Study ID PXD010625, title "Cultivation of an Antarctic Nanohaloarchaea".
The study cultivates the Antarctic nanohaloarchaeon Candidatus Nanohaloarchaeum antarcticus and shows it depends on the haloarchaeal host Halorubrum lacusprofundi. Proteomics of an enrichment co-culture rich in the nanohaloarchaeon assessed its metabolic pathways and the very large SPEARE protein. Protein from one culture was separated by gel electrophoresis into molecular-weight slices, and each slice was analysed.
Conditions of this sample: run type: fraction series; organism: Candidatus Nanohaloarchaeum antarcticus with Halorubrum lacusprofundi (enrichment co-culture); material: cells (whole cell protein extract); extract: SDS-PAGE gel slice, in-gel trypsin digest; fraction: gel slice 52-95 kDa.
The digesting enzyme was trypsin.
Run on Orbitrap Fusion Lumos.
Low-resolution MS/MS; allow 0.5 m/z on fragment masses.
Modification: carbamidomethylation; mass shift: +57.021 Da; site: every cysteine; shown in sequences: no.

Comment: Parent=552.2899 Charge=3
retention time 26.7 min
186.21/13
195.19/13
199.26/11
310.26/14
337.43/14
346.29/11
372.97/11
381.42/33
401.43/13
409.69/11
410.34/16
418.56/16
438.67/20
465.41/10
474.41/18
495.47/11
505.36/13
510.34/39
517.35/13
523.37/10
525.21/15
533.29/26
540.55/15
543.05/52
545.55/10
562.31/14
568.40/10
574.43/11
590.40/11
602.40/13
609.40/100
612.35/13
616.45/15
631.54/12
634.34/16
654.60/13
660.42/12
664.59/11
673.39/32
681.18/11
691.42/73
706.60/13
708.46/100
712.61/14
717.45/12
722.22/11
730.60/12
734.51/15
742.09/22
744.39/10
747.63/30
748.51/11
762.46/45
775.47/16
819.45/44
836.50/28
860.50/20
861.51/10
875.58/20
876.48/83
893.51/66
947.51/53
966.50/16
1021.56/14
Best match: GHPIGATGAGQVVEAYK - 99%
Elemental formula: C73H115N21O23
Calculated mass: 1653.8475 Da
Precursor mass error: +0.2 ppm
Share of listed intensity explained: 53%
Bond coverage: 10 of 16
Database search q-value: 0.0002
Order taken from the database: G1-H2, P3-A6, E14-A15, Y16-K17
Fragment assignments:
y5 609.40
y6 708.46
b8 691.42
y8 893.51
b11 947.51
b9 762.46
b10 819.45
y4 510.34
y3 or b9^2+ 381.42
b15^2+ 673.39
y7 836.50
b6 533.29
b10^2+ 410.34
b7 634.34
y10 1021.56
y2 310.26
a6 505.36
b10-H2O^2+ 401.43
b2 195.19
b8^2+ 346.29
b15-H2O^2+ 664.59
b9-H2O 744.39
b11-H2O^2+ 465.41